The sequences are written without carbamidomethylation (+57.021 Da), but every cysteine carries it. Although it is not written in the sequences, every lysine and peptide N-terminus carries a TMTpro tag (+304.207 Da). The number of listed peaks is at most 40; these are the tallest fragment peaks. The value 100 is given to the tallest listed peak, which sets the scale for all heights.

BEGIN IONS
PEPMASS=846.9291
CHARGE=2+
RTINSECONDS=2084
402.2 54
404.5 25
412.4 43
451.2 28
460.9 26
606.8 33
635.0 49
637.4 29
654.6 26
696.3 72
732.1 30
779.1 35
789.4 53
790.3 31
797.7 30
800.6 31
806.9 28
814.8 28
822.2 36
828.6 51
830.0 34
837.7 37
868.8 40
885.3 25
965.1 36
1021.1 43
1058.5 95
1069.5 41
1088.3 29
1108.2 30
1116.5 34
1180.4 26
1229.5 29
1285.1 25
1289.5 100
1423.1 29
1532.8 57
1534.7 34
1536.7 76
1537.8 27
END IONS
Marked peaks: 635.0 y6 | 1069.5 y10 | 1289.5 y12 | 1058.5 b7 | 732.1 y7-18 | 404.5 y8^2 or b1 | 837.7 p-18^2
Best match: VGYVYGDSTSGQR
Probability: 55%
Other possibilities: something unlisted, probability 45%
Observed mass: 1691.844 Da

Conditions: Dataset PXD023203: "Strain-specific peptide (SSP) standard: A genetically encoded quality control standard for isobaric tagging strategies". Taxon: Mus musculus. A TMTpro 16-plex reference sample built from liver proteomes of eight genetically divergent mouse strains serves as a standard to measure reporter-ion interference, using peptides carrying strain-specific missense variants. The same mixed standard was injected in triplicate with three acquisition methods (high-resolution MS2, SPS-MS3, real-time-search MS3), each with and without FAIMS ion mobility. Proteolysis was carried out with trypsin. The instrument was Orbitrap Eclipse, and the fragmentation method was CID. Fragments were measured at unit resolution, so match them within 0.5 m/z.